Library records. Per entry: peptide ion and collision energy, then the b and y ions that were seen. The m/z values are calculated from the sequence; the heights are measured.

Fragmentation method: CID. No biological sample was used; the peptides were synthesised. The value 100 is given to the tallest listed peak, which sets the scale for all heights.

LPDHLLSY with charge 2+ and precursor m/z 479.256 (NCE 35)
182.081 49.4 "y1"
211.144 3.4 "b2"
269.113 77.5 "y2"
345.203 1.1 "b6^2"
374.187 4.5 "y6^2"
382.197 4.5 "y3"
388.719 10.1 "b7^2"
422.714 5.6 "y7^2"
463.230 4.5 "b4"
495.281 2.2 "y4"
576.314 5.6 "b5"
632.340 1.1 "y5"
689.398 100.0 "b6"
776.430 70.8 "b7"
844.420 2.2 "y7"

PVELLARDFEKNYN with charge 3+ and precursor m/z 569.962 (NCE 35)
197.128 9.0 "b2"
296.124 1.0 "y2"
326.171 7.0 "b3"
334.156 1.0 "y5^2"
390.242 3.0 "b7^2"
410.167 1.0 "y3"
439.255 7.0 "b4"
447.756 4.0 "b8^2"
465.204 2.0 "y7^2"
521.290 4.0 "b9^2"
538.262 4.0 "y4"
543.254 3.0 "y8^2"
552.339 12.0 "b5"
578.773 5.0 "y9^2"
585.811 4.0 "b10^2"
623.376 1.0 "b6"
635.315 12.0 "y10^2"
649.859 3.0 "b11^2"
667.305 4.0 "y5"
691.857 17.0 "y11^2"
706.880 4.0 "b12^2"
756.378 100.0 "y12^2"
779.477 2.0 "b7"
788.412 60.0 "b13^2"
805.912 20.0 "y13^2"
814.373 2.0 "y6"
894.504 1.0 "b8"
929.400 2.0 "y7"
1170.615 2.0 "b10"

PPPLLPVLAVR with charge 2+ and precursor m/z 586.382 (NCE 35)
195.113 2.0 "b2"
384.261 2.0 "y7^2"
405.250 2.0 "b4"
458.309 1.0 "y4"
489.329 17.0 "y9^2"
518.334 9.0 "b5"
537.855 100.0 "y10^2"
654.430 31.0 "y6"
767.514 9.0 "y7"
880.598 2.0 "y8"
977.651 28.0 "y9"
1074.703 2.0 "y10"

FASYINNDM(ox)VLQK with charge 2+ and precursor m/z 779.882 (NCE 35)
275.171 6.0 "y2"
306.145 4.0 "b3"
375.197 1.0 "y6^2"
388.255 19.0 "y3"
432.218 1.0 "y7^2"
469.208 10.0 "b4"
487.324 13.0 "y4"
489.240 5.0 "y8^2"
545.782 8.0 "y9^2"
582.292 20.0 "b5"
627.313 11.0 "y10^2"
634.359 15.0 "y5"
670.829 39.0 "y11^2"
696.335 17.0 "b6"
749.386 35.0 "y6"
810.378 4.0 "b7"
863.429 29.0 "y7"
925.405 6.0 "b8"
977.472 100.0 "y8"
1072.440 8.0 "b9"
1090.556 47.0 "y9"
1171.509 13.0 "b10"
1253.620 11.0 "y10"
1284.593 13.0 "b11"
1340.651 7.0 "y11"
1411.689 1.0 "y12"
1412.651 15.0 "b12"

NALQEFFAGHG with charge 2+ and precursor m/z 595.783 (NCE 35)
186.087 8.0 "b2"
213.098 3.0 "y2"
270.120 11.0 "y3"
299.171 41.0 "b3"
341.157 18.0 "y4"
427.230 11.0 "b4"
446.701 3.0 "y8^2"
488.225 30.0 "y5"
503.243 45.0 "y9^2"
538.762 6.0 "y10^2"
556.273 19.0 "b5"
558.267 22.0 "b10^2"
635.294 35.0 "y6"
703.341 13.0 "b6"
764.336 60.0 "y7"
850.409 11.0 "b7"
892.395 100.0 "y8"
921.446 9.0 "b8"
978.468 2.0 "b9"
1005.479 48.0 "y9"

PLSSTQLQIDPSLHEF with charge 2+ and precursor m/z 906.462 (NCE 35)
298.176 2.0 "b3"
385.208 1.0 "b4"
432.188 9.0 "y3"
545.272 2.0 "y4"
614.314 8.0 "b6"
632.304 3.0 "y5"
663.838 2.0 "y11^2"
727.398 10.0 "b7"
729.357 100.0 "y6"
759.402 13.0 "b14^2"
801.394 4.0 "y14^2"
823.923 17.0 "b15^2"
844.384 43.0 "y7"
855.457 15.0 "b8"
857.936 2.0 "y15^2"
957.468 18.0 "y8"
968.541 25.0 "b9"
1083.568 80.0 "b10"
1085.526 19.0 "y9"
1198.610 18.0 "y10"
1267.653 2.0 "b12"
1326.669 5.0 "y11"
1380.737 6.0 "b13"
1427.717 4.0 "y12"
1514.749 4.0 "y13"
1601.781 7.0 "y14"

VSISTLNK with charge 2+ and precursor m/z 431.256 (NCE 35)
187.108 1.0 "b2"
238.147 2.0 "y4^2"
300.192 4.0 "b3"
374.240 8.0 "y3"
381.721 2.0 "y7^2"
387.224 8.0 "b4"
475.287 20.0 "y4"
488.271 1.0 "b5"
562.320 92.0 "y5"
601.356 2.0 "b6"
675.404 100.0 "y6"
715.398 2.0 "b7"
762.436 49.0 "y7"